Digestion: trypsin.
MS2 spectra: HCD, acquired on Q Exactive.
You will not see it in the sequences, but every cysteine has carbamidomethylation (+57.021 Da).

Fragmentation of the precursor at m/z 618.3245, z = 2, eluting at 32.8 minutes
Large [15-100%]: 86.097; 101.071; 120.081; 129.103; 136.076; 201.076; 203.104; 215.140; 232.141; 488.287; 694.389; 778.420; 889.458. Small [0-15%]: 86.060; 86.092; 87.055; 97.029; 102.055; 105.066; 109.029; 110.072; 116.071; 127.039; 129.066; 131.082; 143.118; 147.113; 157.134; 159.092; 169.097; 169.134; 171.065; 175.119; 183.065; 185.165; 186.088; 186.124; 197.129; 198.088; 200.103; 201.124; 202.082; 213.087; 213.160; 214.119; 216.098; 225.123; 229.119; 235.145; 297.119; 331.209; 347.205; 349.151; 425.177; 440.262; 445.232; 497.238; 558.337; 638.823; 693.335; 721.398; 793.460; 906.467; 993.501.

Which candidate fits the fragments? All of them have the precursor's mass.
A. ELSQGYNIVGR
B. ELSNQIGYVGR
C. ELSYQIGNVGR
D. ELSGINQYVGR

Result: A, ELSQGYNIVGR. Looking at matched b and y ions, we get 8 for A, 5 for B, 5 for C and 5 for D.

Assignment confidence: 99%
Peaks accounted for:
y1	175.119
y2	232.141
y3	331.209
y5	558.337
y6	721.398
y7	778.420
y8	906.467
y9	993.501
y8-NH3	889.458
y8-NH3^2	445.232
b2-H2O	225.123
b5-H2O	497.238
a1	102.055
a2	215.140
QGY internal	349.151
immonium L/I	86.097
immonium N	87.055
immonium Q	101.071
immonium Y	136.076